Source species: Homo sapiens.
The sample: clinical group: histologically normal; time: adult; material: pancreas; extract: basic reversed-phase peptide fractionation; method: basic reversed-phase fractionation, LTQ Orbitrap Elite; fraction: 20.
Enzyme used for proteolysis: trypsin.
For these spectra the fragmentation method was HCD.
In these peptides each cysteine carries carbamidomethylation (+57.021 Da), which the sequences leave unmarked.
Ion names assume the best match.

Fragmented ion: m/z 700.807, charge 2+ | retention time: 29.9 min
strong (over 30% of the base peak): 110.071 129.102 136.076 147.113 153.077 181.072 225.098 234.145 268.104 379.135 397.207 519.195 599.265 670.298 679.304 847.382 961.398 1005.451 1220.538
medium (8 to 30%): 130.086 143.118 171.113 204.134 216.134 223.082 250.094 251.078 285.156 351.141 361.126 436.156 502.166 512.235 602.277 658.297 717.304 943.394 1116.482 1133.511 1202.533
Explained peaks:
  110.071 immonium H
  129.102 y1-H2O
  130.086 y1-NH3
  136.076 immonium Y
  147.113 y1
  153.077 a1
  181.072 b1
  216.134 y2-H2O
  234.145 y2
  250.094 b2-H2O
  268.104 b2
  379.135 b3-NH3
  397.207 y3
  436.156 b4-NH3
  512.235 y4
  599.265 y5
  847.382 y7
  1005.451 y9
  1116.482 y10-NH3
  1133.511 y10
  1202.533 y11-H2O
  1220.538 y11
Peptide candidates:
- (+43.01)-HSQGTFTSDYSK: 99%
Modified residues: carbamylation on the N-terminus; Elemental formula: C59H85N17O23; Calculated mass: 1399.6004 Da; Bond coverage: 9 of 11; From protein: Pro-glucagon (GCG, P01275); Observed mass: 1399.599 Da; Residues whose order the peaks leave open: G4-T5, F6-T7